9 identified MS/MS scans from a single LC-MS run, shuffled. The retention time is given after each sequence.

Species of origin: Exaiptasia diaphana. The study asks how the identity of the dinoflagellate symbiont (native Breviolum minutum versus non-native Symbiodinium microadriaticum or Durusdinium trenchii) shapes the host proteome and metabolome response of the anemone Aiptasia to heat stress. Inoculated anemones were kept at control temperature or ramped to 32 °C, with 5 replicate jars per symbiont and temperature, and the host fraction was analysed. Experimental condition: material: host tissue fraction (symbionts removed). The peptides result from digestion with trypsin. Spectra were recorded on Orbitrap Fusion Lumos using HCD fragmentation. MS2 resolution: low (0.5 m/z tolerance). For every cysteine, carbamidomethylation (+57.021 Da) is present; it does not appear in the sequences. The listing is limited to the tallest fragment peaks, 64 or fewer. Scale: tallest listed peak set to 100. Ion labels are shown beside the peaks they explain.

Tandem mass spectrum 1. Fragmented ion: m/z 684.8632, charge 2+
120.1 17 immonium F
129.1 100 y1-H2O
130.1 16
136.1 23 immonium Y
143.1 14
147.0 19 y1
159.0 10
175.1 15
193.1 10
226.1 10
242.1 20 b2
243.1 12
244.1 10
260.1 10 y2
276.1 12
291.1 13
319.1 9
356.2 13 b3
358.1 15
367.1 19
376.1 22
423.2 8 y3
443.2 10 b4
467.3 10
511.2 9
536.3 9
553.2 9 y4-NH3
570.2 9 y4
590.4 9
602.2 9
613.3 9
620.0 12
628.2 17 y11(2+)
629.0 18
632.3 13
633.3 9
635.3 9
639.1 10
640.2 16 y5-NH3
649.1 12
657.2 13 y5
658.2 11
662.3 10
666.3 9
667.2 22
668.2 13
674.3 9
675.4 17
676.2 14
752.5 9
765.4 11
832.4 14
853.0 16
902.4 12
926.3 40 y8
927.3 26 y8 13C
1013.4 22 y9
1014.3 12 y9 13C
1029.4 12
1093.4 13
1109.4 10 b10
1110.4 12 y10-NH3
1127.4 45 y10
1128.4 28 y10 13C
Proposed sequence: IKNSPGDSFYIK 99%
RT: 37.7 min

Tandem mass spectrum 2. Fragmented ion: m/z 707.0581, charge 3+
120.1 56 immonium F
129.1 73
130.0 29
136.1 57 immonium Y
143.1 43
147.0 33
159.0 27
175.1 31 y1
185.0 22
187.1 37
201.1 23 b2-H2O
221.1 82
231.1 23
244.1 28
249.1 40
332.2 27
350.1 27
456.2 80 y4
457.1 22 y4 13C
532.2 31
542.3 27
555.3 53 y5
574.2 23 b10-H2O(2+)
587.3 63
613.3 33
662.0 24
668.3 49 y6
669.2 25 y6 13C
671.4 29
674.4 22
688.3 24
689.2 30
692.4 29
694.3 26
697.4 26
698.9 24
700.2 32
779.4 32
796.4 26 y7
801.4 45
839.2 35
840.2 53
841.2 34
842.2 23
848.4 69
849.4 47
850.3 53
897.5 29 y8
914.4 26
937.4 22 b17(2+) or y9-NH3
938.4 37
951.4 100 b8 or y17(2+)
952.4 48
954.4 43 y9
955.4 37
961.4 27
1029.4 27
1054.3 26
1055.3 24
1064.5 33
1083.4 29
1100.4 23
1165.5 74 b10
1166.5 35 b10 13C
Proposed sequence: AFKPNTYETLGTQLVPLAR 99%
RT: 69.3 min

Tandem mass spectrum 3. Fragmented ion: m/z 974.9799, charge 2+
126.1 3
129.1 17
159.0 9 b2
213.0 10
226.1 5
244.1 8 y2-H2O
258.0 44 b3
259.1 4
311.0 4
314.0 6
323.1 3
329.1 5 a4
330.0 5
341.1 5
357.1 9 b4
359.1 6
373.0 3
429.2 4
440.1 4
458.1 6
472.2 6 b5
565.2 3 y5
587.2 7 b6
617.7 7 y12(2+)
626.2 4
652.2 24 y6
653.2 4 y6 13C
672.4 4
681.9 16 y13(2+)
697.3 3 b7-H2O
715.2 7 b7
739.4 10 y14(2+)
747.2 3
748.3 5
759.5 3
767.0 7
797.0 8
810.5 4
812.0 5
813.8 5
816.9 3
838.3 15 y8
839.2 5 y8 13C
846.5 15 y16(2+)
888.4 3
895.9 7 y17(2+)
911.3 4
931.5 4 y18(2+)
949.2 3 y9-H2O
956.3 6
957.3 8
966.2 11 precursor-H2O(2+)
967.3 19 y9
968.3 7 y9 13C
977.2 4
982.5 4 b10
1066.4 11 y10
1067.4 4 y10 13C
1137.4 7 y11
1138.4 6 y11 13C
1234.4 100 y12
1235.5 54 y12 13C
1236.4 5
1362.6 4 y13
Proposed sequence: SAVVDDKPAVEADSTTTSR 99%
RT: 32.1 min

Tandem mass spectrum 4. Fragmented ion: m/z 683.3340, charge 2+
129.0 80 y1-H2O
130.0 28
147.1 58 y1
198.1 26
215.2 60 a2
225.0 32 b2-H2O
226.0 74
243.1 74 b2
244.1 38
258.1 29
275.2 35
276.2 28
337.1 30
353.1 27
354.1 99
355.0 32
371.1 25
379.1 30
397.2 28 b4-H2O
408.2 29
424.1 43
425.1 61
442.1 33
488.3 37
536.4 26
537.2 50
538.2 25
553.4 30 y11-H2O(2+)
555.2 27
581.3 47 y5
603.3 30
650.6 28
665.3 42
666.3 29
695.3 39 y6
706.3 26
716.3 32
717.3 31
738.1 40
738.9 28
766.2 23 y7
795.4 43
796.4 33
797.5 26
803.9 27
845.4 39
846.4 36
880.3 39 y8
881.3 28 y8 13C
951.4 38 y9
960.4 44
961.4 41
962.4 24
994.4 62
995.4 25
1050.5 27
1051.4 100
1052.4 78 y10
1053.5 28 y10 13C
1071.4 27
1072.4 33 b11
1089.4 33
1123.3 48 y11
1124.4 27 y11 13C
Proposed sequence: ELATANANATDFK 90%
RT: 39.5 min

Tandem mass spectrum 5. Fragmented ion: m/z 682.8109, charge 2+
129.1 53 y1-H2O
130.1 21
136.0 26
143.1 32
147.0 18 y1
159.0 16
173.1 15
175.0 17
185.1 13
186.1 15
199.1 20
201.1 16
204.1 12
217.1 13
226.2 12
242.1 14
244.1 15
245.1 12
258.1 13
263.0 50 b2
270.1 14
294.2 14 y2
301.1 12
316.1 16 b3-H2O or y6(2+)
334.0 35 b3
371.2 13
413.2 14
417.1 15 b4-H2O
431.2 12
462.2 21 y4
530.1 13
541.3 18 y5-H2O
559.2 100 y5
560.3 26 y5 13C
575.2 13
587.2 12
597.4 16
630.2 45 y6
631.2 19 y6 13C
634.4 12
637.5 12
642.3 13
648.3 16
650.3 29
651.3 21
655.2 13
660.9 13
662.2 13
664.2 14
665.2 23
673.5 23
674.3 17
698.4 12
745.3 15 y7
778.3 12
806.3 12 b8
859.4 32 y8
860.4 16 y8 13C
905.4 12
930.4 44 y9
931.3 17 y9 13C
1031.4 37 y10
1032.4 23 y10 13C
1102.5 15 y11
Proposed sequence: M(+15.99)DATANDAPPAFK 99%
RT: 36.1 min

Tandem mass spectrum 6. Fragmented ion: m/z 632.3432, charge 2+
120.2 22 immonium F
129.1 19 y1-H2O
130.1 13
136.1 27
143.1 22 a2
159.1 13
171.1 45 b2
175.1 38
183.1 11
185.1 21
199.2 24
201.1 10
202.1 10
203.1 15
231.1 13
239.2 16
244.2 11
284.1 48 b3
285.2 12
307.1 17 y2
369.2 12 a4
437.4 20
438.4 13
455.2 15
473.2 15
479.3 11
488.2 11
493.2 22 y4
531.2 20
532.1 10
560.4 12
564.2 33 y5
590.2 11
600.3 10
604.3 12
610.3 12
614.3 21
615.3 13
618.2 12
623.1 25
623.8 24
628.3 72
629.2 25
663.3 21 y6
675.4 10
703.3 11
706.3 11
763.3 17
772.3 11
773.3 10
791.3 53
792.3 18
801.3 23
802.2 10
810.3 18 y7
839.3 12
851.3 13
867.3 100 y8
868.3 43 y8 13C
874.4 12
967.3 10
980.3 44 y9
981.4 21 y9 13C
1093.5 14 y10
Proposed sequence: VALIGFVAGECK 99%
RT: 65.5 min

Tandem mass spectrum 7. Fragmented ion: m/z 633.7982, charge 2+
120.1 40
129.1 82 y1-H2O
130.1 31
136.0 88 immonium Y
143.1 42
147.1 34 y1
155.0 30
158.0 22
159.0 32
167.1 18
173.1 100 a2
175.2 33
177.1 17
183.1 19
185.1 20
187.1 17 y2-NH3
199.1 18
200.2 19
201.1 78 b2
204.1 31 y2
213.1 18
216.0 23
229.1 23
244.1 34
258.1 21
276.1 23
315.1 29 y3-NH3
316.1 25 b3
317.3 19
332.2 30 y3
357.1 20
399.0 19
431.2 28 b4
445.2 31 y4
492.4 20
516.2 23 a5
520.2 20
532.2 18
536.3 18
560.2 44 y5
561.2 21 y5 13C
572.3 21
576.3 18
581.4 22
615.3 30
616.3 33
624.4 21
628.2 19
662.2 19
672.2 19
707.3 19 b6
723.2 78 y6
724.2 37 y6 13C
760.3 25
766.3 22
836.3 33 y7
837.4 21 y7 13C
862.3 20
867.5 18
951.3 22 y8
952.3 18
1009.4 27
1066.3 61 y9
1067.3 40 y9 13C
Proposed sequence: AEDDLYDLQGK 99%
RT: 47.9 min

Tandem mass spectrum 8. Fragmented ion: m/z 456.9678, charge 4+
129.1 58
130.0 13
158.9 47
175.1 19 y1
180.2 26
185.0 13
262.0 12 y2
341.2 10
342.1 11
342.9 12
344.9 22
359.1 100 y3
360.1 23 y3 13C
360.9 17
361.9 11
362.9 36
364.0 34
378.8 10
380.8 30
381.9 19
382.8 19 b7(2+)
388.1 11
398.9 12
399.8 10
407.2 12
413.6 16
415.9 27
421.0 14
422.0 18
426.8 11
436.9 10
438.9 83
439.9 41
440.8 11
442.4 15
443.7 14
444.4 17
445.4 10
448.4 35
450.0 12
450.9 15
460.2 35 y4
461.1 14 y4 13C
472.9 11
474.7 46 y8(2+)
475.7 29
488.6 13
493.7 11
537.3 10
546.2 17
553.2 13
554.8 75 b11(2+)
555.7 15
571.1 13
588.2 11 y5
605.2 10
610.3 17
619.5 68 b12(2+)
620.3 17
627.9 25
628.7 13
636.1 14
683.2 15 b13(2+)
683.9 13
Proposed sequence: KSEKPGHGGDDEQTPSR 99%
RT: 11.7 min

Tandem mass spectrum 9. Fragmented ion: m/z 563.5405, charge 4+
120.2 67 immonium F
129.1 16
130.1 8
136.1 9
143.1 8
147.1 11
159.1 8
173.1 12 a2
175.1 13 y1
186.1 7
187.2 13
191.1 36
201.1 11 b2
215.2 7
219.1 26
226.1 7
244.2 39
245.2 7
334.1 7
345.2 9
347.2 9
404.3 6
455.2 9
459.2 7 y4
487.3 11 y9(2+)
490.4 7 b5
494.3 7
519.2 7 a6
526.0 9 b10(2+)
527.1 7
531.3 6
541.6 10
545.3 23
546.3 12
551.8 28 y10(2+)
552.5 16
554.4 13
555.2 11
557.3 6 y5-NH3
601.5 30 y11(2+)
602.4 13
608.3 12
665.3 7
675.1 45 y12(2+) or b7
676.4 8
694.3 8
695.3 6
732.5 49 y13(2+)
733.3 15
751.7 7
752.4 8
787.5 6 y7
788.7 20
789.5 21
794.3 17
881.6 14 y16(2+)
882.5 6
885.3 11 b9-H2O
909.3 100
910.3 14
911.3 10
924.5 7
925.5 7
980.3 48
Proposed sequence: LSDSSGQLDFVEVSRGDGVKR 99%
RT: 51.1 min